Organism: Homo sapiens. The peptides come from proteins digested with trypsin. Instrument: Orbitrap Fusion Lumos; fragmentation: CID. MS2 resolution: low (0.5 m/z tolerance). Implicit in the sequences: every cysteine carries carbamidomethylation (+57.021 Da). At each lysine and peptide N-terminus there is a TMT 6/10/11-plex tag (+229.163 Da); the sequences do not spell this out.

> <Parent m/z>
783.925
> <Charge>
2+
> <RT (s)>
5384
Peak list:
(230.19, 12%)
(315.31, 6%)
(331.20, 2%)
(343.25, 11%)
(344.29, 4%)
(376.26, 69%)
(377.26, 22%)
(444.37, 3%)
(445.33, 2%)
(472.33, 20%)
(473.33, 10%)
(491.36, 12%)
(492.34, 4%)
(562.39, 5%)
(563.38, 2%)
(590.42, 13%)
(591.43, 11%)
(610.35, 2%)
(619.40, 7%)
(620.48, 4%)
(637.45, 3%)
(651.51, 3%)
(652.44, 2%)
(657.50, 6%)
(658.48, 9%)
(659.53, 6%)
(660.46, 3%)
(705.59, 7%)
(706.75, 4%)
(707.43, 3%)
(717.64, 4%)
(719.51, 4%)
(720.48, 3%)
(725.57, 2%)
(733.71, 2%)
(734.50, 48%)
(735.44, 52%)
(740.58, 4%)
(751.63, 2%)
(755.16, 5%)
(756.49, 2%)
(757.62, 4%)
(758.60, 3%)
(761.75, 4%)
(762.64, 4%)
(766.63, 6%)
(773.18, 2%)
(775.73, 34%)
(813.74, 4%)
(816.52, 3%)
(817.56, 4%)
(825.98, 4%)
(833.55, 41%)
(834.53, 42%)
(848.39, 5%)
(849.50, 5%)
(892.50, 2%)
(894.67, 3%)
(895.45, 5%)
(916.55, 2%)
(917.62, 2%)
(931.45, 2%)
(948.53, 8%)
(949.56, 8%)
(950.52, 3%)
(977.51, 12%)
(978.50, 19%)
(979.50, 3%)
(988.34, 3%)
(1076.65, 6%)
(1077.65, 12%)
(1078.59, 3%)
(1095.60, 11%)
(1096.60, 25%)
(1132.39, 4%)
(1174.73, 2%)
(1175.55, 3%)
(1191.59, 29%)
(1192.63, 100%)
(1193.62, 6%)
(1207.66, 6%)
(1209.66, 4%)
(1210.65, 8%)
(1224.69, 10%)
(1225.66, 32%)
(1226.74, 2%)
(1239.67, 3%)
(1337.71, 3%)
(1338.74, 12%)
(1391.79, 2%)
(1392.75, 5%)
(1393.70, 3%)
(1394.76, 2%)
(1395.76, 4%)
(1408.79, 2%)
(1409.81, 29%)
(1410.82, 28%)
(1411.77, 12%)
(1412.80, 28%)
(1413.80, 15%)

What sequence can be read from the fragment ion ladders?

Charge 2+ and m/z 783.925 put the neutral mass of the precursor at 1565.835 Da.

The y series goes from the C-terminus, and its starting value is water plus a proton (19.018):
y1 376.26: +357.24 = K(+229.16)
y2 491.36: +115.10 = D
y3 590.42: +99.06 = V
y4 719.51: +129.09 = E
y5 833.55: +114.04 = N
y6 948.53: +114.98 = D
y7 1095.60: +147.07 = F
y8 1224.69: +129.09 = E
The whole peptide (MH+) lies 342.15 above the last y ion, matching L/I with the terminal +229.16

b-ion series, N-terminus onward, starting at 1.007 (a proton):
b1 343.25: +342.24 = L/I with the terminal +229.16
b2 472.33: +129.08 = E
b3 619.40: +147.07 = F
b4 734.50: +115.10 = D
b5 848.39: +113.89 = N
b6 977.51: +129.12 = E
b7 1076.65: +99.14 = V
b8 1191.59: +114.94 = D
MH+ minus water minus the last b ion: 357.24 = K(+229.16)

We match the spectrum to IEFDNEVDK, calculated mass 1565.834 Da. The mass differences alone cannot distinguish L from I.

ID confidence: 99%
Matched peaks:
- 376.26: y1
- 491.36: y2
- 590.42: y3
- 719.51: y4
- 833.55: y5
- 948.53: y6
- 1095.60: y7
- 1224.69: y8
- 343.25: b1
- 472.33: b2
- 619.40: b3
- 734.50: b4
- 848.39: b5
- 977.51: b6
- 1076.65: b7
- 1191.59: b8
- 816.52: y5-NH3
- 931.45: y6-NH3
- 1077.65: y7-H2O
- 1207.66: y8-NH3
- 315.31: a1
- 444.37: a2
- 949.56: a6
- 377.26: y1 iso1
- 492.34: y2 iso1
- 620.48: b3 iso1